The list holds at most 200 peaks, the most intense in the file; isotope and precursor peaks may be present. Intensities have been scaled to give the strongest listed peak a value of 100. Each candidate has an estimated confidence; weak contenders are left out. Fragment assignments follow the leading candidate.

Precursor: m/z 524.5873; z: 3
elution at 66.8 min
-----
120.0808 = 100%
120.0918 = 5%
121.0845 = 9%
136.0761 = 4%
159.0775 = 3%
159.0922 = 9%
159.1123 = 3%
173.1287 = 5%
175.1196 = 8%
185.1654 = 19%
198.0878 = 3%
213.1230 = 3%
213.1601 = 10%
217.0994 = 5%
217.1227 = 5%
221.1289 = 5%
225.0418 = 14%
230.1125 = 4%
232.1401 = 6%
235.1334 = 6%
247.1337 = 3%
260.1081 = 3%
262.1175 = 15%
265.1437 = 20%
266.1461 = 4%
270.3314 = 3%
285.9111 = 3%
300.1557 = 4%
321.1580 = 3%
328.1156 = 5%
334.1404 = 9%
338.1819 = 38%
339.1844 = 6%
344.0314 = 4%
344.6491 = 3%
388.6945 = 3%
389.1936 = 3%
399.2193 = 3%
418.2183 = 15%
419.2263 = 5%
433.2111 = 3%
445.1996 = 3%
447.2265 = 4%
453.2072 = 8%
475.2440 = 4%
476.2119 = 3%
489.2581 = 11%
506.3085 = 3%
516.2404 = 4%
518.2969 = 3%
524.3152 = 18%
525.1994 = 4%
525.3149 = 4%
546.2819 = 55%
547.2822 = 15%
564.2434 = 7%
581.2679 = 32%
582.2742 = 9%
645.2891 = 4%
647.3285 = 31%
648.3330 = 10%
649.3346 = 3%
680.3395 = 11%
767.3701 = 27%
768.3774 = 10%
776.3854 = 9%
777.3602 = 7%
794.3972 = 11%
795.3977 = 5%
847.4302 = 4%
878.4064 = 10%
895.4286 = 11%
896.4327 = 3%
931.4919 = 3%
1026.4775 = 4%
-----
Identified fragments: 175.1196 is y1+ | 338.1819 is y2+ | 453.2072 is y3+ | 581.2679 is y4+ | 680.3395 is y5+ | 767.3701 is y6+ | 895.4286 is y7+ | 1026.4775 is y8+ | 213.1601 is b2+ | 399.2193 is b4+ | 321.1580 is y2-NH3+ | 564.2434 is y4-NH3+ | 878.4064 is y7-NH3+ | 185.1654 is a2+ | 260.1081 is MQ internal | 300.1557 is LAD internal | 334.1404 is ADF internal | 447.2265 is LADF internal | 120.0808 is imm(F) | 136.0761 is imm(Y) | 121.0845 is imm(F) isotope | 339.1844 is y2+ isotope | 582.2742 is y4+ isotope | 768.3774 is y6+ isotope | 896.4327 is y7+ isotope
Plausible peptides: {"VLADFMQSVQDYR": "near certain"}
Modified residues: none
Molecular formula: C69H106N18O22S
Theoretical neutral mass: 1570.7450 Da
Intensity explained: 48%
Bond coverage: 10 of 12
Precursor neutral mass: 1570.740 Da

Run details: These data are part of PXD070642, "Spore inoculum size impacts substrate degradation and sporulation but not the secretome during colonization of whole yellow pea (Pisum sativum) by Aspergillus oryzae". Species in the dataset: Lathyrus oleraceus and Aspergillus oryzae RIB40. Recorded for this sample: material: aqueous extract of colonized pea; time: 7 days; medium: whole yellow pea (solid-state fermentation). Peptides were produced with trypsin as the protease. The spectra were recorded on Orbitrap Exploris 480.